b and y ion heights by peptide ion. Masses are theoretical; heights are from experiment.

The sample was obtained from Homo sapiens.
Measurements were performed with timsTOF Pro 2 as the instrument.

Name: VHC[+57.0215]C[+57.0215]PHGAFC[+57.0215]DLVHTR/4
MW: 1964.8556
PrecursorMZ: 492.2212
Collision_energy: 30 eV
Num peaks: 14
237.135 100 b2
276.167 51 y2
413.226 72 y3
424.668 13 b7^2+
450.721 50 y7^2+
460.187 88 b8^2+
512.294 90 y4
557.196 29 b4
588.285 71 y10^2+
625.378 40 y5
671.250 57 b11^2+
740.405 43 y6
900.436 28 y7
919.366 31 b8

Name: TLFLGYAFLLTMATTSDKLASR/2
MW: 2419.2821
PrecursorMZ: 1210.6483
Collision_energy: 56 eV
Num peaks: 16
215.139 75 b2
362.207 54 b3
446.272 95 y4
689.394 72 y6
695.376 100 b6
766.413 34 b7
877.474 35 y8
913.482 38 b8
978.521 82 y9
1026.566 18 b9
1049.559 40 y10
1139.650 17 b10
1180.599 43 y11
1281.647 58 y12
1394.731 18 y13
1507.815 32 y14

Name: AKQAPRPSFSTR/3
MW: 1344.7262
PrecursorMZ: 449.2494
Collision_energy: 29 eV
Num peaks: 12
200.139 54 b2
276.167 56 y2
363.199 6 y3
399.235 13 b4
474.257 63 y8^2+
496.288 6 b5
509.775 75 y9^2+
510.267 6 y4
573.804 100 y10^2+
597.299 19 y5
637.852 34 y11^2+
694.352 89 y6